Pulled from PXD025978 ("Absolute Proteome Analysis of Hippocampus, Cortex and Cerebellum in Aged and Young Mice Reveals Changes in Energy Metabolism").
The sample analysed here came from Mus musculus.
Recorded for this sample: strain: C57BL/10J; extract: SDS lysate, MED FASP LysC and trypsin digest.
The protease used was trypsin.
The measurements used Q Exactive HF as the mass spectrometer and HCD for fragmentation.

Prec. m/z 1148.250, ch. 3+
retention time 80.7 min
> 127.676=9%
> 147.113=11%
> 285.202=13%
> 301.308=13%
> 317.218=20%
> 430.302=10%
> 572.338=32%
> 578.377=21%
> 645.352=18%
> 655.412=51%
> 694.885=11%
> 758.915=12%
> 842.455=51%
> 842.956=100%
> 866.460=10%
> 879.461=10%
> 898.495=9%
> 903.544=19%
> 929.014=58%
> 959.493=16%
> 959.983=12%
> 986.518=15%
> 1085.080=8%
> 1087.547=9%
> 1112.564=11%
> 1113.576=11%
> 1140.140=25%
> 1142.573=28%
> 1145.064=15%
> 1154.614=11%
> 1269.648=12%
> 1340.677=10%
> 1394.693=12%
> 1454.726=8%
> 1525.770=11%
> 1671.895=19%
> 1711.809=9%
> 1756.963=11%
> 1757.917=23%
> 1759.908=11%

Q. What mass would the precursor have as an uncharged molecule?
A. It is 3441.728 Da, since (m/z − 1.00728) × 3 gives that value.

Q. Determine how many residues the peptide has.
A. 31 residues.

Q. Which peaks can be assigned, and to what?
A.
  147.113 y1+
  317.218 y3+
  430.302 y4+
  655.412 y6+
  898.495 y8+
  1154.614 y10+
  1269.648 y11+
  1340.677 y12+
  1454.726 y13+
  1525.770 y14+
  1711.809 y16+
  285.202 b2+
  578.377 b5+
  903.544 b8+
  645.352 b11++
  694.885 b12++
  758.915 b13++
  866.460 b15++
  959.493 b17++
  1087.547 b20++
  1145.064 b21++
  1142.573 precursor-NH3+++

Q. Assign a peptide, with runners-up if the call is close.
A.
  RKPPVPLDWAEVQSQGEANADQQNEPQLGLK (0.99)

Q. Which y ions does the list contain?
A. y1, y3, y4, y6, y8, y10, y11, y12, y13, y14 and y16.

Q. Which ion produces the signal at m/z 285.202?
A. That peak, m/z 285.202, is b2+: the first 2 residues (RK), charge 1+.